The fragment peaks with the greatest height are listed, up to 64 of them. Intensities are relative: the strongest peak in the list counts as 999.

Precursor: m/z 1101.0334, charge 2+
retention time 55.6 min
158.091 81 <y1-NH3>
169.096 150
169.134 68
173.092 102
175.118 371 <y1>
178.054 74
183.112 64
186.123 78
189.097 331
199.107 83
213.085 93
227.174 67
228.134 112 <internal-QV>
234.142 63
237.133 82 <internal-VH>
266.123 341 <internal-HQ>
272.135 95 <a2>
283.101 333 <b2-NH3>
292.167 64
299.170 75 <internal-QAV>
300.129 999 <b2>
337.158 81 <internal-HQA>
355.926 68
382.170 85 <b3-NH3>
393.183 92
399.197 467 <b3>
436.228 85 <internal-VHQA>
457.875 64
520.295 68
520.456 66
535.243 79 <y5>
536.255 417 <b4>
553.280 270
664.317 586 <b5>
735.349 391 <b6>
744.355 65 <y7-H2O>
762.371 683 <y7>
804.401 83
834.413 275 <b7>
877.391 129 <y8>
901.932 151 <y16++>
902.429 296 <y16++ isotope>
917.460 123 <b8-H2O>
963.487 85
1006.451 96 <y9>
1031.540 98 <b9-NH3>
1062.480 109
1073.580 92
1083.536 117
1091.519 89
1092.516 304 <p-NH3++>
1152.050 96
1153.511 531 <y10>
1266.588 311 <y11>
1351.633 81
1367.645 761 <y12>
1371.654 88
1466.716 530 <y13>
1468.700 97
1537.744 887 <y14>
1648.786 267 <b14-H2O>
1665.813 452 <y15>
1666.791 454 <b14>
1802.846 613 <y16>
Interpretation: (cam)-NQVHQAVTIFEDNLGSSER [leaning]
Measured neutral mass: 2200.052 Da

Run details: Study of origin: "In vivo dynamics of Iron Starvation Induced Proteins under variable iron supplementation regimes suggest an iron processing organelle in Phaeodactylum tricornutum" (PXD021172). Sample: Phaeodactylum tricornutum. Experimental condition: material: cells. The protease here was trypsin. MS used: Q Exactive Plus.